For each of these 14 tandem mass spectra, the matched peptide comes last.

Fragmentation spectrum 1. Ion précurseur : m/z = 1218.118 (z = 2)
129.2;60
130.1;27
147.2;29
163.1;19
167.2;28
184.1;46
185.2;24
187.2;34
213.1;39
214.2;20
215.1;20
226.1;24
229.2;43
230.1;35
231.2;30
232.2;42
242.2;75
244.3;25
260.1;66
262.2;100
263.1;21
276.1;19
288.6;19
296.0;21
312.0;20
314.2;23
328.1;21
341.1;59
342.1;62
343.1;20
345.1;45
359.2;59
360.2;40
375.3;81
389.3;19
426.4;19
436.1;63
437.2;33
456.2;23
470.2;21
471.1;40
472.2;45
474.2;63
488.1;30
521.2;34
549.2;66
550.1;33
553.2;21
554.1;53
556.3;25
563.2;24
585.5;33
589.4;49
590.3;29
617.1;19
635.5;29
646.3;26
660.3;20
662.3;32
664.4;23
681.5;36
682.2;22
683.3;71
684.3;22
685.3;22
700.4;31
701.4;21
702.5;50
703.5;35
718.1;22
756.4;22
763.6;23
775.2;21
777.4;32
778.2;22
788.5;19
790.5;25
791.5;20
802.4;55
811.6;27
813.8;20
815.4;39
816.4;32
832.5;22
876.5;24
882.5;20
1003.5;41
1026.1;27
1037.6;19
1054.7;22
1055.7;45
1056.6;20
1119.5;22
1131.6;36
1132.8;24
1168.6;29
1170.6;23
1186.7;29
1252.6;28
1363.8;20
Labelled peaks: y1 = 147.2, y2 = 262.2, y3 = 375.3, y4 = 474.2, y5 = 589.4, y6 = 702.5, y7 = 815.4, b2 = 260.1, b3 = 359.2, b4 = 488.1, y1-H2O = 129.2, b3-H2O = 341.1, b3-NH3 = 342.1, b4-H2O = 470.2, b6-H2O = 700.4, b9-H2O = 1054.7, b10-NH3 = 1168.6, a2 = 232.2
Possible identities:
1) QMVETELKLIC(cam)C(cam)DILDVLDK [secure, 99%]
Elemental formula: C104H179N25O35S3; Theoretical neutral mass: 2434.2158 Da

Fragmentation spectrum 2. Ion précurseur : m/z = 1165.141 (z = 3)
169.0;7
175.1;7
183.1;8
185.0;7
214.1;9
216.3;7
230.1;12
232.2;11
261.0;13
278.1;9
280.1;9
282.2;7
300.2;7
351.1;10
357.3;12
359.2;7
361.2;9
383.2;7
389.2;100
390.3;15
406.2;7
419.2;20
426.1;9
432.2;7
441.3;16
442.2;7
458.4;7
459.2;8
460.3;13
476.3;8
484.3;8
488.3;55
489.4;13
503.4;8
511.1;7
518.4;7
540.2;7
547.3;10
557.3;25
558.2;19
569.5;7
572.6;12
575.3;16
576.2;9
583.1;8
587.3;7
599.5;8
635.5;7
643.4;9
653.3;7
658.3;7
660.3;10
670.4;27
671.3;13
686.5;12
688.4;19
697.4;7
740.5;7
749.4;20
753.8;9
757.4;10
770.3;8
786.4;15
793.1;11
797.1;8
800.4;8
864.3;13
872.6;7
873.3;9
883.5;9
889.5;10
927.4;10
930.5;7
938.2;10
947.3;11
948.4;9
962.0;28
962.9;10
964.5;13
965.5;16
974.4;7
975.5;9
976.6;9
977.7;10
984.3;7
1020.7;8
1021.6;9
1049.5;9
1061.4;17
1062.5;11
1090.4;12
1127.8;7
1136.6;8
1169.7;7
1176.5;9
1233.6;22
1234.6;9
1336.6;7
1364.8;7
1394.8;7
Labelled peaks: y8 = 770.3, y9++ = 459.2, y10 = 974.4, y11 = 1061.4, y12 = 1176.5, y13 = 1233.6, y14++ = 697.4, y19++ = 962.0, b7 = 786.4, b19++ = 927.4, b20++ = 977.7, b4-H2O = 361.2, b6-H2O = 653.3, b3-H2O or y2-H2O = 214.1, y2 or b3 = 232.2, b18++ or b8 = 883.5, y11 M+1 = 1062.5, y13 M+1 = 1234.6
Possible identities:
1) SSGFYEDPSSTGGPDSPPSTFC(cam)GDSGFSGSGSYGR [probable, 90%]
Elemental formula: C147H205N39O59S; Theoretical neutral mass: 3492.3961 Da

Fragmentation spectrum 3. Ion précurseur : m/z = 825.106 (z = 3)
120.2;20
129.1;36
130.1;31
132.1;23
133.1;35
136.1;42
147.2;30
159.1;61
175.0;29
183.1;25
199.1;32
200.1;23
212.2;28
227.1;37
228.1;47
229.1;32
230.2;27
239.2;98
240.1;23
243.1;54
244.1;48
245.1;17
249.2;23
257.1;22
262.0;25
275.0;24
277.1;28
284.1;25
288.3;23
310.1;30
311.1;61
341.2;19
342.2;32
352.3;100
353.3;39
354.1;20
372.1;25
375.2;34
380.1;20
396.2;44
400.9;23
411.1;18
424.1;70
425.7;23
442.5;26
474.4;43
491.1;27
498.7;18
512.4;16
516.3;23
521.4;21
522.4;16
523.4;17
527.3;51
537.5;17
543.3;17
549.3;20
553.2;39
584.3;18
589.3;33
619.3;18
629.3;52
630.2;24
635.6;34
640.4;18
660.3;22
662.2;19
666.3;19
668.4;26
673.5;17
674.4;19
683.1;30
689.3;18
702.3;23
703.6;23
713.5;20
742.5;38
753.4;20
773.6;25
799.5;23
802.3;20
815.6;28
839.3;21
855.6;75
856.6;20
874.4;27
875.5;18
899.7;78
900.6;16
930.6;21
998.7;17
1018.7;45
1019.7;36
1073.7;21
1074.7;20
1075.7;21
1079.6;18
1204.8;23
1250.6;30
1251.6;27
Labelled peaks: y1 = 175.0, y4 = 516.3, y5 = 629.3, y6 = 742.5, y7 = 855.6, y8 = 1018.7, y9 = 1204.8, y10++ = 683.1, b3 = 372.1, b7 = 799.5, b11++ = 635.6, y2-NH3 = 257.1, imm. Y = 136.1, imm. W = 159.1, y5 M+1 = 630.2, y7 M+1 = 856.6, y8 M+1 = 1019.7
Possible identities:
1) KDQNLLSPVNC(cam)WYLLLNQVR [secure, 99%]
Elemental formula: C111H177N31O31S; Theoretical neutral mass: 2472.2947 Da

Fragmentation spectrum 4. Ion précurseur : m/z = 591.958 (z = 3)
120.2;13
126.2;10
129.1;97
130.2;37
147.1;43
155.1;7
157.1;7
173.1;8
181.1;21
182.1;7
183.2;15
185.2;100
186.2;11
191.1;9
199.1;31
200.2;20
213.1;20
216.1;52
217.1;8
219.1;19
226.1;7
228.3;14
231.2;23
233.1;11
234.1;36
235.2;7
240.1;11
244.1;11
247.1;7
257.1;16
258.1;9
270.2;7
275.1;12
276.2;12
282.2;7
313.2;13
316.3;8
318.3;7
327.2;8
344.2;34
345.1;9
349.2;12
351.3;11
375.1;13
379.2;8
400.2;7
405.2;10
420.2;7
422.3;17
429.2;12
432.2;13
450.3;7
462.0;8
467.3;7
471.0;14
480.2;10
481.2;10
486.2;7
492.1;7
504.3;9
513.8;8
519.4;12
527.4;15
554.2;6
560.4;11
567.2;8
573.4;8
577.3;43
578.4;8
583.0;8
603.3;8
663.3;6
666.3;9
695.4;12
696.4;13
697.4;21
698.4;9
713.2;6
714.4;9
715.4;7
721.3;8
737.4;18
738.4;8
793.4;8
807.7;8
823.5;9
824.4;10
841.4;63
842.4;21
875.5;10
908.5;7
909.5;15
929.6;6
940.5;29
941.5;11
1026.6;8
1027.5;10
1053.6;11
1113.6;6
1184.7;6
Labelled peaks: y1 = 147.1, y2 = 234.1, y3 = 349.2, y4 = 480.2, y5 = 577.3, y6 = 714.4, y7 = 842.4, y8 = 929.6, y9 = 1026.6, y9++ = 513.8, y10 = 1113.6, y11 = 1184.7, y12++ = 666.3, b2 = 216.1, b3 = 344.2, y1-H2O = 129.1, y6-H2O = 696.4, y7-H2O = 824.4, b2-NH3 = 199.1, b3-NH3 = 327.2, b5-NH3 = 573.4, a3 = 316.3, imm. F = 120.2, y5 M+1 = 578.4
Possible identities:
1) SQQVFASPSKHPMDSK [secure, 99%]
Elemental formula: C76H120N22O25S; Theoretical neutral mass: 1772.8516 Da

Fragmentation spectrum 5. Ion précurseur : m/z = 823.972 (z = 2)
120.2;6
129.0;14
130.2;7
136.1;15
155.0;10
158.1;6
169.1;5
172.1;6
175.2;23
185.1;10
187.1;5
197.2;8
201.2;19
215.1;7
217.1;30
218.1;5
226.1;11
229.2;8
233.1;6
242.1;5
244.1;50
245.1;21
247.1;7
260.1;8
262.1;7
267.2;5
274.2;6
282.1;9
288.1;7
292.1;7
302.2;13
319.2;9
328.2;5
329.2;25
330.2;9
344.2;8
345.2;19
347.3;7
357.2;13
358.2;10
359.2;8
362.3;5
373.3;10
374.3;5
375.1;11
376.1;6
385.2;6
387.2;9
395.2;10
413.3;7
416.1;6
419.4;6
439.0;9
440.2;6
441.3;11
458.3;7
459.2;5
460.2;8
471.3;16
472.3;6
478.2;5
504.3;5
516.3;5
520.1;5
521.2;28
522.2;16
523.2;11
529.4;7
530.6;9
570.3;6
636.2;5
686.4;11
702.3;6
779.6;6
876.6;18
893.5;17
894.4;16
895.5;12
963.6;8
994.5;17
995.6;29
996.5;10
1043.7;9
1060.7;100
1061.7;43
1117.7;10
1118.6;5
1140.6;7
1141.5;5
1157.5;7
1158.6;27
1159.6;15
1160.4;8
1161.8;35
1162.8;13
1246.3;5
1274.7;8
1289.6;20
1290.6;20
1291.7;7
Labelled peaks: y1 = 175.2, y2 = 288.1, y5 = 529.4, y8 = 876.6, y8++ = 439.0, y10 = 1060.7, y11 = 1161.8, y12 = 1274.7, b2 = 129.0, b3 = 226.1, b4 = 373.3, y1-NH3 = 158.1, y4-NH3 = 441.3, y10-NH3 = 1043.7, a4 = 345.2, imm. F = 120.2, y10 M+1 = 1061.7, y11 M+1 = 1162.8
Possible identities:
1) AGPFLTPSPLHAVALR [secure, 99%]
Elemental formula: C77H123N21O19; Theoretical neutral mass: 1645.9304 Da

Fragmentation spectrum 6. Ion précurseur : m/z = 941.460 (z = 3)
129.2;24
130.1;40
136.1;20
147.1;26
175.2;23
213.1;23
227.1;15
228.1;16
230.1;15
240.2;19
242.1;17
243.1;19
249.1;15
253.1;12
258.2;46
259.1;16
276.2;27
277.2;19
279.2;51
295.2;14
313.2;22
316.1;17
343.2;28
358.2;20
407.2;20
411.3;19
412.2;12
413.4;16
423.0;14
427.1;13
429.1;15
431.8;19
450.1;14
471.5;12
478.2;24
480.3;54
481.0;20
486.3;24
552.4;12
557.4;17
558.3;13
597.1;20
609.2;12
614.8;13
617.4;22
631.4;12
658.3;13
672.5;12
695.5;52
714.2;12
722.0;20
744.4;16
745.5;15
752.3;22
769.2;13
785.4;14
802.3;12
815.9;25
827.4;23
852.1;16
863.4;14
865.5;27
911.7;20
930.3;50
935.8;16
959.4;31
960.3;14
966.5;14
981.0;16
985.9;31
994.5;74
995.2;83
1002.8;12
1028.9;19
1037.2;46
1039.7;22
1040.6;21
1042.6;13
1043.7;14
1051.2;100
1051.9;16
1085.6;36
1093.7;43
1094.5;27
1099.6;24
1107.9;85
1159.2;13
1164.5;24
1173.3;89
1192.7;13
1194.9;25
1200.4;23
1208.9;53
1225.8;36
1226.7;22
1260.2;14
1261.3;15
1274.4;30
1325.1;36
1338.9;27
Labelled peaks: y1 = 147.1, y2 = 276.2, y3 = 407.2, y4 = 478.2, y5 = 609.2, y9 = 1093.7, y10 = 1192.7, b2 = 313.2, b4 = 557.4, b4++ = 279.2, b7++ = 423.0, b8 = 959.4, b8++ = 480.3, b11++ = 631.4, b12++ = 695.5, b14++ = 815.9, b15++ = 865.5, b16++ = 930.3, b17++ = 994.5, b18++ = 1051.2, b19++ = 1107.9, b20++ = 1173.3, b21++ = 1208.9, b22++ = 1274.4, b23++ = 1338.9, b2-H2O = 295.2, a1 or y1-H2O = 129.2, parent-H2O+++ = 935.8, b8 M+1 = 960.3
Possible identities:
1) RREDSLSDSSQQLQVEELLMAMEK [secure, 99%]
Elemental formula: C115H196N34O44S2; Theoretical neutral mass: 2821.3586 Da

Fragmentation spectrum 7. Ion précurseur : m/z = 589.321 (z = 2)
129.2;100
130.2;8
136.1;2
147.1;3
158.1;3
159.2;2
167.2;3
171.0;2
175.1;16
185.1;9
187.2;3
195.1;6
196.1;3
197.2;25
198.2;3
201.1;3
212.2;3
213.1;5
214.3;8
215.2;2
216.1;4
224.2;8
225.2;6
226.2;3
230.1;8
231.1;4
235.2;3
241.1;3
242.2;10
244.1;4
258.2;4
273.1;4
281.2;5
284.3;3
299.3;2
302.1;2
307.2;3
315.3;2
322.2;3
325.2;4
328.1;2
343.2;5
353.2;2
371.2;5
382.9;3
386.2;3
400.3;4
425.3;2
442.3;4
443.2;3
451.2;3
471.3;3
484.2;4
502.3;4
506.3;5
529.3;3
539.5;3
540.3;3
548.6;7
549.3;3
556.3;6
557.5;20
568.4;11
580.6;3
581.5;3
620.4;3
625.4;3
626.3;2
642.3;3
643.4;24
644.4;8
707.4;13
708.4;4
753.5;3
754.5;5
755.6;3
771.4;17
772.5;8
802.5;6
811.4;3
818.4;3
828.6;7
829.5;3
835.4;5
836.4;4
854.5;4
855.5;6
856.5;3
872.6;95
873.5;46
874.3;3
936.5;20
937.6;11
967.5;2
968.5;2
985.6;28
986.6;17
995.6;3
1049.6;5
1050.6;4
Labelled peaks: y1 = 175.1, y2 = 322.2, y4 = 506.3, y5 = 620.4, y6 = 707.4, y7 = 835.4, y8 = 936.5, y9 = 1049.6, b2 = 242.2, b3 = 343.2, b4 = 471.3, b2-H2O = 224.2, b3-H2O = 325.2, b5-H2O = 540.3, b9-H2O = 985.6, a2 = 214.3, a3 = 315.3, y6 M+1 = 708.4, y7 M+1 = 836.4, y8 M+1 = 937.6, y9 M+1 = 1050.6
Possible identities:
1) KITQSNAIM(ox)R [secure, 99%]
Elemental formula: C48H88N16O16S; Theoretical neutral mass: 1176.6285 Da

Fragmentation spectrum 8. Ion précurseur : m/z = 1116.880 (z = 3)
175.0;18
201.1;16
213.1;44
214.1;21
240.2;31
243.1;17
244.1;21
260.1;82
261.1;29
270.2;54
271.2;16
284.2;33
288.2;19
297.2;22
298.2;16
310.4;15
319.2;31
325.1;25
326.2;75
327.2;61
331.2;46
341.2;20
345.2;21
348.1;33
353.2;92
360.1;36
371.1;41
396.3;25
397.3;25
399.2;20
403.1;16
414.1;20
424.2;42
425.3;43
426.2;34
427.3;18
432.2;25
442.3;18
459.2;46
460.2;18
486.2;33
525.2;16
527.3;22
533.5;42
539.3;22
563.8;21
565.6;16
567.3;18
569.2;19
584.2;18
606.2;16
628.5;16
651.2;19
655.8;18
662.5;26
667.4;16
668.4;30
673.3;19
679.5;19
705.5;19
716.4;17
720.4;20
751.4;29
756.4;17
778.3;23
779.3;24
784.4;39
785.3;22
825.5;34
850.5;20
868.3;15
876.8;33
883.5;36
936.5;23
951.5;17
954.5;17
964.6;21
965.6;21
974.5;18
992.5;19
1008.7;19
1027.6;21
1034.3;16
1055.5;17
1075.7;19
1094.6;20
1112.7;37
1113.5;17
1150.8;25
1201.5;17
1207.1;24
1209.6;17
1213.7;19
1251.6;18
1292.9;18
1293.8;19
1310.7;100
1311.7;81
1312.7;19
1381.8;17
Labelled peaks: y3 = 319.2, y4 = 432.2, y5 = 533.5, y6 = 662.5, y7 = 825.5, y8 = 954.5, y9 = 1055.5, y10 = 1112.7, y11 = 1213.7, y12 = 1310.7, y13 = 1381.8, y17++ = 876.8, b2 = 260.1, b3 = 331.2, b4 = 459.2, b7 = 784.4, b8 = 883.5, y8-H2O = 936.5, y10-H2O = 1094.6, b11-H2O = 1209.6, a7 = 756.4, b4-NH3 or b8++ = 442.3, b4 M+1 = 460.2, b7 M+1 = 785.3, y10 M+1 = 1113.5, y12 M+1 = 1311.7
Possible identities:
1) VC(cam)AQPDLVNETVTGLPDGTAPTGTEYETLTAK [secure, 99%]
Elemental formula: C143H230N36O54S; Theoretical neutral mass: 3347.6079 Da

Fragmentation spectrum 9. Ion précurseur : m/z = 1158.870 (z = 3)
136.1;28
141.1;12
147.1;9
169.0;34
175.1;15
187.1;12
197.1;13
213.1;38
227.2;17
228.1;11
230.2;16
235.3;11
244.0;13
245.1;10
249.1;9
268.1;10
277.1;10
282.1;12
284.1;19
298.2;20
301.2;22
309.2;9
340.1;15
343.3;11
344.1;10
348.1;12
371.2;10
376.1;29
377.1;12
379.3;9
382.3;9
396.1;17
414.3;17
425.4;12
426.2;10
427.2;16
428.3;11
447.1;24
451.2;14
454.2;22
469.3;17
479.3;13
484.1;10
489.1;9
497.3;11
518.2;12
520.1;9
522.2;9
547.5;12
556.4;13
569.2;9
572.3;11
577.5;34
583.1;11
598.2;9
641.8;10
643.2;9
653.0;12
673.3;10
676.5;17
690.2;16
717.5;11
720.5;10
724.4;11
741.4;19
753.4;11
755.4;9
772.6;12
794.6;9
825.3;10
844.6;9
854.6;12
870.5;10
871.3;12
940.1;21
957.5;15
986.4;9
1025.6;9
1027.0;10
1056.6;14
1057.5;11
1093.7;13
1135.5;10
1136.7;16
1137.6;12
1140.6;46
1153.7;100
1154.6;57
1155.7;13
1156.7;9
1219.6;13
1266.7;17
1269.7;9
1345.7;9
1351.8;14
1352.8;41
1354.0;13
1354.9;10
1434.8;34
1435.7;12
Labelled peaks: y1 = 175.1, y3 = 425.4, y3++ = 213.1, y6 = 741.4, y6++ = 371.2, y7 = 870.5, y8 = 957.5, y9 = 1056.6, y10 = 1153.7, y10++ = 577.5, y11 = 1266.7, y13 = 1434.8, b6 = 469.3, b7 = 556.4, b13 = 1219.6, b17++ = 854.6, y6-NH3 = 724.4, imm. Y = 136.1, y9 M+1 = 1057.5, y10 M+1 = 1154.6, y13 M+1 = 1435.7
Possible identities:
1) SGPGGISTESDC(cam)AFEPDYAVPALPVSEGMQHIR [probable, 90%]
Elemental formula: C149H228N40O52S2; Theoretical neutral mass: 3473.5868 Da

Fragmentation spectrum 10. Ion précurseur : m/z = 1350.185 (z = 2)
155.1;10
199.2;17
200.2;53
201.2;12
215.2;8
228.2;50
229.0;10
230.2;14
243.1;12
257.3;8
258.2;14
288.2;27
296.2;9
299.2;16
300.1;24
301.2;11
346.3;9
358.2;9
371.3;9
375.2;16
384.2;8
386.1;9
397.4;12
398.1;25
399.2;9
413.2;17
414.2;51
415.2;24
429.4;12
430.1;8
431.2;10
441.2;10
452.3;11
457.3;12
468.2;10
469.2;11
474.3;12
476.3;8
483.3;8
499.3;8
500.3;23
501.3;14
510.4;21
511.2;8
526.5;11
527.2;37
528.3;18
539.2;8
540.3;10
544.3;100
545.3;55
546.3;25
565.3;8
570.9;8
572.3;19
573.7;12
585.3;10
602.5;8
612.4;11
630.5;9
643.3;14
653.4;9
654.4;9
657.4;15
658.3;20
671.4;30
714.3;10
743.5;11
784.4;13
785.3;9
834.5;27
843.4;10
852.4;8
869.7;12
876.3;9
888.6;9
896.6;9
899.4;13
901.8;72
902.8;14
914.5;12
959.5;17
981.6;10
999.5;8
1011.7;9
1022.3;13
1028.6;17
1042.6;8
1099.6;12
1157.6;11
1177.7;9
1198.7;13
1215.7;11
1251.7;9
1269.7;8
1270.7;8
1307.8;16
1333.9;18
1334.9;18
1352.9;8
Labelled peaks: y3 = 346.3, y5 = 544.3, y6 = 657.4, y8 = 899.4, y9 = 1028.6, y10 = 1099.6, b2 = 228.2, b3 = 299.2, b4 = 414.2, b5 = 527.2, b6 = 658.3, b5-NH3 = 510.4, a2 = 200.2, a4 = 386.1, a5 = 499.3, b5-NH3 M+1 = 511.2
Possible identities:
1) NIADLMTQAGVEELDAENKIPTAQK [secure, 99%]
Elemental formula: C114H191N31O42S; Theoretical neutral mass: 2698.3484 Da

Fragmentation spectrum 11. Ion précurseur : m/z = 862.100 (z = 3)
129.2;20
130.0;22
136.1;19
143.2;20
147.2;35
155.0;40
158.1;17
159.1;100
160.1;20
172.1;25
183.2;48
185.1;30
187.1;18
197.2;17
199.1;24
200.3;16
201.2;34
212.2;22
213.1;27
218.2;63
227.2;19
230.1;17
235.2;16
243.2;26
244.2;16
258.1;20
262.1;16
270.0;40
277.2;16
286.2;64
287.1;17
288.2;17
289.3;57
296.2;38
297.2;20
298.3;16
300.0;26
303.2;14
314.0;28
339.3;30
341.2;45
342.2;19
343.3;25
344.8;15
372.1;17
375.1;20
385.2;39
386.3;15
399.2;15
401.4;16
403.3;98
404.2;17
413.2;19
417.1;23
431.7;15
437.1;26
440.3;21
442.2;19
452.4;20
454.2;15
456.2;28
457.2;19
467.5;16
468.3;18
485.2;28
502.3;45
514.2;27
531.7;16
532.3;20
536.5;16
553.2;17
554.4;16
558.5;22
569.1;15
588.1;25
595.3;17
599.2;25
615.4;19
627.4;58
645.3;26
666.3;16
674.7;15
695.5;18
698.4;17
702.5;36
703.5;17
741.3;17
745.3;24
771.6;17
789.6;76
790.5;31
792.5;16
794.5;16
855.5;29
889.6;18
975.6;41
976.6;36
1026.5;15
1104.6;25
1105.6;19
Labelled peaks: y1 = 147.2, y2 = 218.2, y3 = 289.3, y4 = 403.3, y5 = 502.3, y6 = 615.4, y7 = 702.5, y8 = 789.6, y9 = 975.6, y10 = 1104.6, b5 = 514.2, b6 = 645.3, b8 = 855.5, y1-H2O = 129.2, y4-H2O = 385.2, a2 = 201.2, imm. W = 159.1, y4 M+1 = 404.2, y7 M+1 = 703.5, y8 M+1 = 790.5, y10 M+1 = 1105.6
Possible identities:
1) LDPGMMPLPDTAAGLEWSSLVNAAK [secure, 99%]
Elemental formula: C114H182N28O36S2; Theoretical neutral mass: 2583.2713 Da

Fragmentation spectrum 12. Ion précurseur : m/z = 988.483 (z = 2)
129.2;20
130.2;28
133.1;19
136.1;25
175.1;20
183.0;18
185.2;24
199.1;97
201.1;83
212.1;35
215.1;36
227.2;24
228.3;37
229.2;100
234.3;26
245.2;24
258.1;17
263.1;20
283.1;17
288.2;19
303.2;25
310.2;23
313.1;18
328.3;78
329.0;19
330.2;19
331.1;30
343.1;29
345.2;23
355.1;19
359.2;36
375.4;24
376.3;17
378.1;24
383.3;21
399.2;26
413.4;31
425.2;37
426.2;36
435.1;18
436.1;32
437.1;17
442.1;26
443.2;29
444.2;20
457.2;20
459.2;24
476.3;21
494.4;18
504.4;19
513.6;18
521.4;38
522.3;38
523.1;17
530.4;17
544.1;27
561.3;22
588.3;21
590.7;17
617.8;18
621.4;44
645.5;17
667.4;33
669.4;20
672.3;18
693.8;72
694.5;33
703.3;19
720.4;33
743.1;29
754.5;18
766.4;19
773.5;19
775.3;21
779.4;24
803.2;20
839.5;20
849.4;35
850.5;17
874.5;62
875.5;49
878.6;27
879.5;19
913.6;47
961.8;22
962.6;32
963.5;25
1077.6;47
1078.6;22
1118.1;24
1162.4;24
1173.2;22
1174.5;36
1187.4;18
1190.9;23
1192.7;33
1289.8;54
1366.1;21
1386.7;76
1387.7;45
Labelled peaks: y1 = 175.1, y3 = 359.2, y5 = 621.4, y6 = 720.4, y7 = 849.4, y8 = 962.6, y9 = 1077.6, y10 = 1192.7, y11 = 1289.8, y11++ = 645.5, y12 = 1386.7, y12++ = 693.8, y15++ = 874.5, b2 = 229.2, b3 = 328.3, b4 = 443.2, b3-H2O = 310.2, b4-H2O = 425.2, b6-H2O = 669.4, b7-H2O = 766.4, a2 = 201.1, imm. Y = 136.1, y7 M+1 = 850.5, y8 M+1 = 963.5, y9 M+1 = 1078.6, y12 M+1 = 1387.7
Possible identities:
1) DLVDFPPDDIEVVYSPR [secure, 99%]
Elemental formula: C90H134N20O30; Theoretical neutral mass: 1974.9575 Da

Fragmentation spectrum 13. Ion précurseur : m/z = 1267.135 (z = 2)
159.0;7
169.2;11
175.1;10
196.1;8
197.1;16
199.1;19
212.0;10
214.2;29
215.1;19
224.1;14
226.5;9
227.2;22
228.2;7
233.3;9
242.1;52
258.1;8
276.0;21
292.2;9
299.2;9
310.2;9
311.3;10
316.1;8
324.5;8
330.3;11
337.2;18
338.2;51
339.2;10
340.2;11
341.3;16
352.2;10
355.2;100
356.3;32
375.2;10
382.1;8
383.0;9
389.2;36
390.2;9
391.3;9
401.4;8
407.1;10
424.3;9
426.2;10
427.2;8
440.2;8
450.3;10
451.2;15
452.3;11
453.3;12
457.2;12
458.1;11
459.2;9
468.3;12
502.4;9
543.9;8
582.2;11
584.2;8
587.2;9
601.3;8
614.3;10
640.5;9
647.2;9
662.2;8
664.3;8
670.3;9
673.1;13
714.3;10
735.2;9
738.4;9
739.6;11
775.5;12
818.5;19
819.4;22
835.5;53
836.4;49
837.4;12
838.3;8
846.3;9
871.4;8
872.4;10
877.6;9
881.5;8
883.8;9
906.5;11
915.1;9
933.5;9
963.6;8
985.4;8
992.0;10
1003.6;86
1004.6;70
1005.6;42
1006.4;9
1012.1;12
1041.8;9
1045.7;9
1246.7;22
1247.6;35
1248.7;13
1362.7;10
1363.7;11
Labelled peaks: y1 = 175.1, y3 = 407.1, y6 = 738.4, y7 = 835.5, y8 = 906.5, y9 = 1003.6, y12 = 1246.7, b2 = 242.1, b3 = 355.2, b4 = 468.3, y3-H2O = 389.2, y7-NH3 = 818.5, b2-H2O = 224.1, b3-H2O = 337.2, b3-NH3 = 338.2, b4-H2O = 450.3, a2 = 214.2, a4 = 440.2, b3 M+1 = 356.3
Possible identities:
1) QLLLFPNSTASDSGVPAPPSFTMR [probable, 90%]
Elemental formula: C113H177N29O35S; Theoretical neutral mass: 2532.2683 Da

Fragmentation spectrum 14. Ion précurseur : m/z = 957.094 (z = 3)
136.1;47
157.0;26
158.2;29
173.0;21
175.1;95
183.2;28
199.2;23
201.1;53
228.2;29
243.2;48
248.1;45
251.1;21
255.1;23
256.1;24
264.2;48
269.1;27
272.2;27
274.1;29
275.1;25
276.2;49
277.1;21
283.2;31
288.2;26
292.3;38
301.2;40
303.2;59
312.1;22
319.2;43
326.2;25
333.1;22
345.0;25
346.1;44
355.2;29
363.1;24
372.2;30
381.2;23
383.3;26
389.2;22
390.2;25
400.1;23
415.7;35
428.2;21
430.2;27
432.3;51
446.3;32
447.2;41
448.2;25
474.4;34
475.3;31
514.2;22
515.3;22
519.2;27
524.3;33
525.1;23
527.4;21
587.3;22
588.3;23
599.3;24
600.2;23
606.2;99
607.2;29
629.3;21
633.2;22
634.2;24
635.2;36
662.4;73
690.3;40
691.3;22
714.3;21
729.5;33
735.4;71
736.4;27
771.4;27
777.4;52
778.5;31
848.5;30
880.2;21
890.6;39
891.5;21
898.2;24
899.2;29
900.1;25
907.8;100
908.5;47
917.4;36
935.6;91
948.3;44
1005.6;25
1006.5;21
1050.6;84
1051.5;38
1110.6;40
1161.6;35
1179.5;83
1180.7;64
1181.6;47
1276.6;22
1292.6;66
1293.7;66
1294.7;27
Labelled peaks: y1 = 175.1, y2 = 303.2, y3 = 432.3, y4 = 519.2, y5 = 606.2, y6 = 735.4, y7 = 848.5, y8 = 935.6, y9 = 1050.6, y10 = 1179.5, y11 = 1292.6, b2 = 292.3, b3 = 363.1, b7 = 777.4, b9 = 1005.6, y5-H2O = 588.3, b2-H2O = 274.1, b6-H2O = 662.4, a2 = 264.2, imm. Y = 136.1, y5 M+1 = 607.2, y6 M+1 = 736.4, b7 M+1 = 778.5, y9 M+1 = 1051.5, y10 M+1 = 1180.7, y11 M+1 = 1293.7
Possible identities:
1) QYAESTPLDGTDGNQLEDSLESSEQR [secure, 99%]
Elemental formula: C116H181N33O52; Theoretical neutral mass: 2868.2533 Da

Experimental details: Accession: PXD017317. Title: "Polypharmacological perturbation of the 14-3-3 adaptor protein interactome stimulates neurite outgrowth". The sample analysed here came from Rattus norvegicus. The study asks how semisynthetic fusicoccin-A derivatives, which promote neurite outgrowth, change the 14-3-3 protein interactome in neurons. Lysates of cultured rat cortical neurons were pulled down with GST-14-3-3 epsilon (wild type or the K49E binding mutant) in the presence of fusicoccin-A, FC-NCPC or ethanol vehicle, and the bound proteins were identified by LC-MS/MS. The peptides come from proteins digested with trypsin. Recorded on Orbitrap Fusion. The fragment scans are low resolution (about ±0.5 m/z).